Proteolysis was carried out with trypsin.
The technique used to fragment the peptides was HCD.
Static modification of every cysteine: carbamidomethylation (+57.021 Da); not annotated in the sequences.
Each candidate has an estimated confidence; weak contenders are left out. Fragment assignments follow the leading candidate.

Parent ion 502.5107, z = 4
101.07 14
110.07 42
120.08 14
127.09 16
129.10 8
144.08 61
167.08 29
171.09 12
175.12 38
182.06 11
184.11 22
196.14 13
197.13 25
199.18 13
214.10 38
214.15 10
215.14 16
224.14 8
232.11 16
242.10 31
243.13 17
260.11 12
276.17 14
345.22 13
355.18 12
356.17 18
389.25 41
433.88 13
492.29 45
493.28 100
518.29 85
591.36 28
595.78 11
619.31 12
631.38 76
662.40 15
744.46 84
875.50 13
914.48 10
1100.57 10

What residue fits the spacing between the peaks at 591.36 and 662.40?
Gap: 71.04 | Match: alanine (A) | Residue mass: 71.04

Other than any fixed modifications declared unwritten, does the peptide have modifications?
No.

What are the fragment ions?
175.12: y1+, 345.22: y3+, 492.29: y4+, 591.36: y5+, 662.40: y6+, 914.48: y8+, 1100.57: y9+, 619.31: y10++, 224.14: b2-H2O+, 595.78: b10-H2O++, 101.07: a1+, 214.15: a2+, 110.07: immonium H, 120.08: immonium F

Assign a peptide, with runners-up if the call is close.
1. QLLEASQHWDHAVFVAR (0.99)

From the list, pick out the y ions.
y1, y3, y4, y5, y6, y8, y9 and y10.

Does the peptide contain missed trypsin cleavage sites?
There are none.